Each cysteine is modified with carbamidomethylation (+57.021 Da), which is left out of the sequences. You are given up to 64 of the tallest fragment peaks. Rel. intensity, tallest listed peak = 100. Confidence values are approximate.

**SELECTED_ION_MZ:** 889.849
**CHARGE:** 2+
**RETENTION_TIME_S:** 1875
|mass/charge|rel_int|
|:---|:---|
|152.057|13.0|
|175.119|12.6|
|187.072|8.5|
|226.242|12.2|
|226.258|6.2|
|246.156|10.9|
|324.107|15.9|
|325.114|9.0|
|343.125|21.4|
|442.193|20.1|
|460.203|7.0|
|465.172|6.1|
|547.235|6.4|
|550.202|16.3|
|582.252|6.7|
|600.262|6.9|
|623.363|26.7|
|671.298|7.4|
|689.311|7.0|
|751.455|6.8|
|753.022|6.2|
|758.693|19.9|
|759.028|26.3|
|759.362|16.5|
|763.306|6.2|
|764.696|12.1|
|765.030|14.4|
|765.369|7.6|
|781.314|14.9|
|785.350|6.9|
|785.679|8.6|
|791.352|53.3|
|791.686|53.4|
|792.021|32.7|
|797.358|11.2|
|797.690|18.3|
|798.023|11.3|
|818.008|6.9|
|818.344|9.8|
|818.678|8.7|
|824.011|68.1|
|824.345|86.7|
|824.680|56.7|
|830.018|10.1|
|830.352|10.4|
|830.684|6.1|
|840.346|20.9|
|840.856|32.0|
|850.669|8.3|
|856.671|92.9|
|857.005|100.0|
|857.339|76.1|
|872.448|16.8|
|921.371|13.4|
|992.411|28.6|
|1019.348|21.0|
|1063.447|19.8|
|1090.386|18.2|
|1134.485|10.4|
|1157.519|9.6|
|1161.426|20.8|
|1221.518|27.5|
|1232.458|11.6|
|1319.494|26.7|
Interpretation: DASSVSAAAS(ph)AGSEM(ox)DAR
Certainty: 0.75
Could also be: DASSVSAAASAGS(ph)EM(ox)DAR [0.25]
Observed mass: 1777.683 Da
Labelled peaks for the first candidate: 175.119 y1, 187.072 b2, 246.156 y2, 343.125 b4-18, 442.193 b5-18, 460.203 b5, 547.235 b6, 600.262 b7-18, 671.298 b8-18, 689.311 b8, 763.306 y7-18, 781.314 y7, 840.856 parent-98^2+, 921.371 y9-98, 992.411 y10-98, 1019.348 y9, 1063.447 y11-98, 1090.386 y10, 1134.485 y12-98, 1161.426 y11, 1221.518 y13-98, 1232.458 y12, 1319.494 y13

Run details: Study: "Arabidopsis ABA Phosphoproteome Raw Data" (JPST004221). Sample organism: Arabidopsis thaliana. Experimental condition: strain: Col-0; genotype: wild type; material: shoot; treatment: abscisic acid (ABA); dose: 50 µM; time: 90 min; extract: phosphopeptide enrichment (HAMMOC). The protein sample was treated with trypsin for digestion. Fragmentation: HCD; instrument: Q Exactive.